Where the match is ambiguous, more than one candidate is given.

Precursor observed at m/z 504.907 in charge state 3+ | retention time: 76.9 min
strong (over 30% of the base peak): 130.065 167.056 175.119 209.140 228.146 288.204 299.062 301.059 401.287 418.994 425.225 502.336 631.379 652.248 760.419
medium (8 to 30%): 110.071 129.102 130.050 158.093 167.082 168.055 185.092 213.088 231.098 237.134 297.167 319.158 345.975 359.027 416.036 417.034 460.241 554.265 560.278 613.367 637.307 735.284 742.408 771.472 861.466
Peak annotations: 175.12 = y(1) +R; 288.20 = y(2) +L; 401.29 = y(3) +L; 502.34 = y(4) +T; 631.38 = y(5) +E; 760.42 = y(6) +E; 861.47 = y(7) +T; 228.15 = b(2) +RA; 652.25 = b(5) +S[+79.9663]QE; 158.09 = y(1)-NH3; 613.37 = y(5)-H2O; 742.41 = y(6)-H2O; 297.17 = b(3)-H3PO4; 425.23 = b(4)-H3PO4; 554.27 = b(5)-H3PO4; 735.28 = b(6)-H2O; 213.09 = internal ET-H2O; 231.10 = internal ET
ID: RAS[+79.9663]QETEETLLR (99%)
Mods: phosphorylation on S3
Molecular formula: C58H102N19O26P
Bonds covered: 8 of 11
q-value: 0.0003
From protein: Protein kinase domain-containing protein (trk-1, A0A4V0IL59)
Protein positions: 432-443
Species: Caenorhabditis elegans
Neutral mass: 1511.699 Da

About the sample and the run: Species: Caenorhabditis elegans. Experimental condition: material: whole animals, neuronal proteins labelled by TurboID; genotype: pan-neuronal pkc-1(A160E) gain of function; pan-neuronal TurboID; time: young adult; extract: streptavidin-enriched proteins, phosphopeptides. Cleavage enzyme: trypsin. Run on Q Exactive HF, fragmented with HCD.